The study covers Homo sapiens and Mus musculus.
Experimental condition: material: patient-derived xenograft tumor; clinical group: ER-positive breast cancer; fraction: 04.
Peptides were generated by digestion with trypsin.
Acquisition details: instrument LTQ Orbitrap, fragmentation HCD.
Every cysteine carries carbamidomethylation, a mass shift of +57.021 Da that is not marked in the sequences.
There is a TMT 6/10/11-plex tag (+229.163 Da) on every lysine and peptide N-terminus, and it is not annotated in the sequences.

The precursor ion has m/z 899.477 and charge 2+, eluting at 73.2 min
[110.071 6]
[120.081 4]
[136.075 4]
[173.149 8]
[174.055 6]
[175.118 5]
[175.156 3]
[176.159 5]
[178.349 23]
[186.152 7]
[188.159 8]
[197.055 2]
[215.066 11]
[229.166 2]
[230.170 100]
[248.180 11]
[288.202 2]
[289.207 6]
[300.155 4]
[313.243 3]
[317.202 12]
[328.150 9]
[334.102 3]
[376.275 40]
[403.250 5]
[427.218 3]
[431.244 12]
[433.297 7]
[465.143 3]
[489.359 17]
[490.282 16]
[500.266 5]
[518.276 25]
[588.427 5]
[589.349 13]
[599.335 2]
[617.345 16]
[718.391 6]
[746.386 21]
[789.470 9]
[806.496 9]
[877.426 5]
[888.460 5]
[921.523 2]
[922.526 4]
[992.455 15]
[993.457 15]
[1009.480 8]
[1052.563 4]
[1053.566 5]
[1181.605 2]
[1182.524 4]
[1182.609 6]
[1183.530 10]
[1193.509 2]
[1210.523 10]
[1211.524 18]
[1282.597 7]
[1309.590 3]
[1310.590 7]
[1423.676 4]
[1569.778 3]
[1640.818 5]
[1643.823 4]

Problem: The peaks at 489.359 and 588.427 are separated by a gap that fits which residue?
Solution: Delta = 99.068; match: valine (V) (residue mass 99.068).

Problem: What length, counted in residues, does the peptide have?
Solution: Length: 11 residues.

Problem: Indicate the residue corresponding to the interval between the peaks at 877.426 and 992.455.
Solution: It works out to 115.029, which fits aspartate (D) (residue mass 115.027).

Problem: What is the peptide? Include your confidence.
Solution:
1) SNSVEMDW[Dioxidation]VLK, 90%

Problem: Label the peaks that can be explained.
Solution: y1 376.275, y2 489.359, y3 588.427, y4 806.496, y5 921.523, y6 1052.563, y7 1181.605, b1 317.202, b2 431.244, b3 518.276, b4 617.345, b5 746.386, b6 877.426, b7 992.455, b8 1210.523, b9 1309.590, y4-NH3 789.470, b3-H2O 500.266, b4-H2O 599.335, a1 289.207, a2 403.250, a3 490.282, a4 589.349, a5 718.391, a8 1182.524, int. MDW[Dioxidation] 465.143, tag ion 230.170, b7 M+1 993.457, y6 M+1 1053.566

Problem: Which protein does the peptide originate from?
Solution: Heterogeneous nuclear ribonucleoprotein H2 (HNRNPH2, P55795, Homo sapiens), residues 88 to 98 (other genes whose proteins hold it: 1).

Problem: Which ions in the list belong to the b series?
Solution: b1, b2, b3, b4, b5, b6, b7, b8 and b9.